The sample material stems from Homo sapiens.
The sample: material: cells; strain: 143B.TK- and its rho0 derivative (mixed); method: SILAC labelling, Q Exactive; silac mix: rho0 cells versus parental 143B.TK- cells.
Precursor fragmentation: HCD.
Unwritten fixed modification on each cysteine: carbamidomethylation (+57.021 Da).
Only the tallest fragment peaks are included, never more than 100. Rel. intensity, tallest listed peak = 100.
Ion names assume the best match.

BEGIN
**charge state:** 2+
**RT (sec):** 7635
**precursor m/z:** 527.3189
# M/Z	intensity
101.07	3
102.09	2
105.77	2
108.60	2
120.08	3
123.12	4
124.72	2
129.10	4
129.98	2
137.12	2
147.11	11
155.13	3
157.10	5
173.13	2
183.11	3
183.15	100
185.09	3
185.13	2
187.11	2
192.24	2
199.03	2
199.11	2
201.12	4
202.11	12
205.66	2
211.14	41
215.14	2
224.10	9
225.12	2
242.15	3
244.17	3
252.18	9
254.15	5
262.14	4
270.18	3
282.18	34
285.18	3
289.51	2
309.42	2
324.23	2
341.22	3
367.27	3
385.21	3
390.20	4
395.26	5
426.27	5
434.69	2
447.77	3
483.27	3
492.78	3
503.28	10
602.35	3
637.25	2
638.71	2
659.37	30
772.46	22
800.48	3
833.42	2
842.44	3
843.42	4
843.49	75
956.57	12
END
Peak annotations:
y1 +K	147.11
y2 +D	262.14
y3 +Q	390.20
y4 +L	503.28
y5 +V	602.35
y6 +G	659.37
y7 +L	772.46
y8 +A	843.49
y9 +I	956.57
b2 +PI	211.14
b3 +A	282.18
b4 +L	395.26
y1-H2O	129.10
a2	183.15
a4	367.27
int. GV	157.10
int. IA	185.13
int. LQ	242.15
int. LGV	270.18
int. VLQ	341.22
imm Q	101.07
Candidates: {"PIALGVLQDK": "near certain"}
Modified residues: none
Chemical formula: C48H84N12O14
Precursor mass error: +0.2 ppm
Cleavages seen: 9 of 9
Protein: Ubiquitin-like protein 7 (UBL7, Q96S82)
Protein's organism: Homo sapiens
Measured neutral mass: 1052.623 Da